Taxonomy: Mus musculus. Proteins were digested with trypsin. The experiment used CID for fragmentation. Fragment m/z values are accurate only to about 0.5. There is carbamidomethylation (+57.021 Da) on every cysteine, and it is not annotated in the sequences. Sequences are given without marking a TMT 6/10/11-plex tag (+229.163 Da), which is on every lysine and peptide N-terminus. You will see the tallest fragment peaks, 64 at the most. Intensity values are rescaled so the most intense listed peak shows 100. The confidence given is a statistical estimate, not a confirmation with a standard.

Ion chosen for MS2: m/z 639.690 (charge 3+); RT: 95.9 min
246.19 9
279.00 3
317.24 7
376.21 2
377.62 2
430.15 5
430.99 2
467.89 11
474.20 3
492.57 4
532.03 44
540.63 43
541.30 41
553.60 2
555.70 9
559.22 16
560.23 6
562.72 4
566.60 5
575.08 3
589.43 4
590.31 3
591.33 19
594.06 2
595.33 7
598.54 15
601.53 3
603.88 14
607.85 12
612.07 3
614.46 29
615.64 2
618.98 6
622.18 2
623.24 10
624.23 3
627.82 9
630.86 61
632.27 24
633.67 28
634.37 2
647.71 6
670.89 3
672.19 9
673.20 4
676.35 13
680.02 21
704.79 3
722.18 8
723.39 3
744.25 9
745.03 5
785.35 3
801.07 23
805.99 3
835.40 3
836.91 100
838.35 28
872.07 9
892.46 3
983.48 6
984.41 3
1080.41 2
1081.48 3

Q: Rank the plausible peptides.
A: DLTYDPPTLLELAAR
Posterior probability: 0.99
Competing matches: -

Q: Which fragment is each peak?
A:
836.91,b13^2+
532.03,y10-18^2+
540.63,y10^2+
614.46,b9-18^2+
633.67,parent-18^3+
801.07,b12^2+
680.02,y12^2+ or b10^2+
559.22,y5 or b3
598.54,y11^2+
467.89,b6^2+
623.24,b9^2+
246.19,y2
672.19,y6
872.07,b14^2+
744.25,b11^2+
722.18,b4
983.48,y9
673.20,y6 13C
984.41,y9 13C
785.35,y7

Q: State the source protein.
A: Leucine-rich repeat-containing protein 58 (Lrrc58, Q3UGP9), residues 249 to 263.

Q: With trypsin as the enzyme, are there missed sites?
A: No, none.

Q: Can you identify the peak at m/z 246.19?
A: It is y2 at m/z 246.19: the last 2 residues (AR), charge 1+.